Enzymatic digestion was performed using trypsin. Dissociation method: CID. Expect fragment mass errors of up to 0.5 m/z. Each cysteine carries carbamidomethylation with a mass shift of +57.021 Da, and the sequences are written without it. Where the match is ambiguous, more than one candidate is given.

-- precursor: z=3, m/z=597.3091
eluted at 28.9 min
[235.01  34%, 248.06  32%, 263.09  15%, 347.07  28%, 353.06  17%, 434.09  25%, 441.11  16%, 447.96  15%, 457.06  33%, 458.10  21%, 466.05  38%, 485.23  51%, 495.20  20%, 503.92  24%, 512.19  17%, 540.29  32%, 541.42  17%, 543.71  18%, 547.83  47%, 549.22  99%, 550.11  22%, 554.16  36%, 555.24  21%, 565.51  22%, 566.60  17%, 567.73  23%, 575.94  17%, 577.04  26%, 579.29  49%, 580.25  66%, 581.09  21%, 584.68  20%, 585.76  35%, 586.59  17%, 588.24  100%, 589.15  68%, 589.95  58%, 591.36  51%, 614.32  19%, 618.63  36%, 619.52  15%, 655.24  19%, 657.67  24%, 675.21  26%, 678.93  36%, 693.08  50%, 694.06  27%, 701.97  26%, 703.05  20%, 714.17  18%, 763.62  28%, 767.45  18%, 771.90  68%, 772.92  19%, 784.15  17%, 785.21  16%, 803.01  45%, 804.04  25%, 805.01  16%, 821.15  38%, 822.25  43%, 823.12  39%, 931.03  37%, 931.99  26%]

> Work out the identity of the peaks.
y2 (248.06) | y4 (434.09) | y6 (693.08) | y6(2+) (347.07) | y7 (821.15) | y9(2+) (503.92) | y11(2+) (618.63) | y14(2+) (767.45) | b4 (441.11) | b5 (554.16) | b6 (655.24) | b7 (784.15) | b9(2+) (485.23) | b10(2+) (549.22) | b12(2+) (678.93) | b14(2+) (771.90) | b15(2+) (822.25) | y5-NH3 (577.04) | b3-NH3 (353.06) | y12(2+) or y6-H2O (675.21) | precursor-H2O(3+) (591.36) | y6 M+1 (694.06)

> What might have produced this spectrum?
KQLALTEGQQVCGETK
Confidence: 99%
Next best: none in contention

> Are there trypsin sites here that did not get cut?
Number missed: 1, directly after K1.

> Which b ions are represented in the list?
b4, b5, b6, b7, b9, b10, b12, b14 and b15.